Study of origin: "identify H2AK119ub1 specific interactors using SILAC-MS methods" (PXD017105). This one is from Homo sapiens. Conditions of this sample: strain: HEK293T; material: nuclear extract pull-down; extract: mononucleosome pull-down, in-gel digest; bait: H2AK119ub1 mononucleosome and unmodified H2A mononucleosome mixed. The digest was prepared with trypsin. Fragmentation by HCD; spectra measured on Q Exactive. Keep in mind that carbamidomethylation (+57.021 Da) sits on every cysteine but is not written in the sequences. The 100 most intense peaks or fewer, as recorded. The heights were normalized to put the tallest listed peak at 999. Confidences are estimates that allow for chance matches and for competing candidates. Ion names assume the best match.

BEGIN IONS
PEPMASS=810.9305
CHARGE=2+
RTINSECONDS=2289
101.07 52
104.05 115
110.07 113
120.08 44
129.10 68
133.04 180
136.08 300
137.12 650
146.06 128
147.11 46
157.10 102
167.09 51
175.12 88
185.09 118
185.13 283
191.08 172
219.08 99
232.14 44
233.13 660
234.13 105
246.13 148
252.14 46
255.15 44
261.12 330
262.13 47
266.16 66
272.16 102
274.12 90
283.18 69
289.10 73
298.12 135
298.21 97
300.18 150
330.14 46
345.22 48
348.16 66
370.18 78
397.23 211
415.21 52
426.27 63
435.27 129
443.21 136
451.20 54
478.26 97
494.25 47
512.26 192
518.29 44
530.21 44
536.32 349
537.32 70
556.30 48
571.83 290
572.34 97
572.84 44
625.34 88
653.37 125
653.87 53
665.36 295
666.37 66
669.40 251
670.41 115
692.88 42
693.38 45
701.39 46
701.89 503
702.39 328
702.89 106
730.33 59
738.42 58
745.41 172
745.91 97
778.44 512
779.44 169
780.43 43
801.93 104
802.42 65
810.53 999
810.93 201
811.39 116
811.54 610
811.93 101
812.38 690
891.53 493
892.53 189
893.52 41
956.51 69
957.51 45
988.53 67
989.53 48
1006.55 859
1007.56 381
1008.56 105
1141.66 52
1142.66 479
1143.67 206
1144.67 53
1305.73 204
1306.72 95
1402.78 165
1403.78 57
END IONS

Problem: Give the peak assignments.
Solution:
1006.55	y8
233.13	int. PY-CO
778.44	y6
701.89	y11^2
891.53	y7
1142.66	y9
1007.56	y8 13C
536.32	y4
261.12	int. PY
702.39	y11^2 13C
136.08	imm(Y)
665.36	y5
571.83	y9^2
185.13	y1
397.23	int. PYK(+8.01)
1143.67	y9 13C
1305.73	y10
810.93	prec^2
512.26	int. PYK(+8.01)D
892.53	y7 13C
745.41	y12^2
191.08	a2
779.44	y6 13C
1402.78	y11
300.18	int. YK(+8.01)
298.12	b3-H2O
435.27	y3
653.37	y10^2
185.09	int. SP
104.05	imm(M)
110.07	imm(H)
702.89	y11^2 13C2
234.13	int. PY-CO 13C
1008.56	y8 13C2
801.93	prec-H2O^2
157.10	int. SP-CO
219.08	b2
572.34	y9^2 13C
298.21	y2
745.91	y12^2 13C
625.34	int. PYK(+8.01)DI
537.32	y4 13C
348.16	int. SPY
666.37	y5 13C
802.42	prec-H2O^2 13C
730.33	b6
738.42	int. PYK(+8.01)DIL
1403.78	y11 13C
653.87	y10^2 13C
1144.67	y9 13C2
415.21	int. YK(+8.01)D
262.13	int. PY 13C
330.14	int. SPY-H2O
252.14	int. K(+8.01)D
693.38	y11-NH3^2
572.84	y9^2 13C2
692.88	y11-H2O^2

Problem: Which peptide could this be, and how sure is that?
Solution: MSPYK(+8.01)DILETHLR(+10.01)
Chance of being right: 0.99
Other contenders: none